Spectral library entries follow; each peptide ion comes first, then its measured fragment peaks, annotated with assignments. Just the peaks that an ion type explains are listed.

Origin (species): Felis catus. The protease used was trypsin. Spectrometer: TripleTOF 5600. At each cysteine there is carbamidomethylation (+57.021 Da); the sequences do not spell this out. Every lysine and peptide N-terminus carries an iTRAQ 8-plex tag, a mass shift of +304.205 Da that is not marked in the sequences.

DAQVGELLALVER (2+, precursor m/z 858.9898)
175.119,11 = y1+
420.240,32 = b1+
491.275,13 = b2+
619.336,8 = b3+
718.400,6 = b4+
904.457,5 = b6+
999.546,6 = b7-H2O+
999.585,12 = y9+
1017.553,4 = b7+
1098.648,5 = y10+
1297.745,14 = y12+
1413.823,9 = b11+
1716.974,100 = precursor+
Certainty: 99%

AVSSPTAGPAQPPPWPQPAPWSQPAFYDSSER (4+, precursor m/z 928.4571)
136.075,10 = immonium Y
141.101,15 = int(PA-CO)
155.081,13 = int(GP)
159.091,21 = immonium W
169.097,26 = int(PA)
175.119,17 = y1+
195.113,10 = int(PP)
198.125,9 = int(QP-CO)
226.119,47 = int(QP)
256.145,40 = int(PW-CO)
284.139,46 = int(PW)
297.156,29 = int(PAQ)
354.178,15 = int(GPAQ)
376.243,53 = b1+
381.194,23 = int(PPW)
394.207,19 = int(PAQP)
475.316,49 = b2+
478.230,95 = y4+
544.338,13 = b3-H2O+
562.351,19 = b3+
593.251,12 = y5+
606.300,19 = int(PPWPQ)
631.366,29 = b4-H2O+
649.371,49 = b4+
756.314,16 = y6+
829.479,8 = b6-H2O+
847.490,12 = b6+
903.381,11 = y7+
918.505,35 = b7+
974.432,9 = y8+
975.535,54 = b8+
1071.482,100 = y9+
1271.699,16 = b11+
1286.554,10 = y11+
Certainty: 99%

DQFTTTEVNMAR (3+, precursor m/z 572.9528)
101.072,4 = immonium Q
158.094,7 = y1-NH3+
175.119,26 = y1+
185.092,17 = int(TT-H2O)
203.103,9 = int(TT)
214.118,8 = int(VN)
229.128,7 = y2-NH3+
246.091,6 = int(NM)
246.156,7 = y2+
305.214,4 = intact tag
343.162,4 = int(EVN)
360.166,8 = y3-NH3+
377.195,6 = y3+
420.239,100 = b1+
474.214,13 = y4-NH3+
491.240,31 = y4+
520.301,15 = a2+
548.294,86 = b2+
590.309,52 = y5+
667.367,17 = a3+
695.360,21 = b3+
701.343,6 = y6-H2O+
719.346,29 = y6+
796.420,5 = b4+
820.400,27 = y7+
879.448,4 = b5-H2O+
921.433,19 = y8+
1022.498,12 = y9+
Certainty: 99%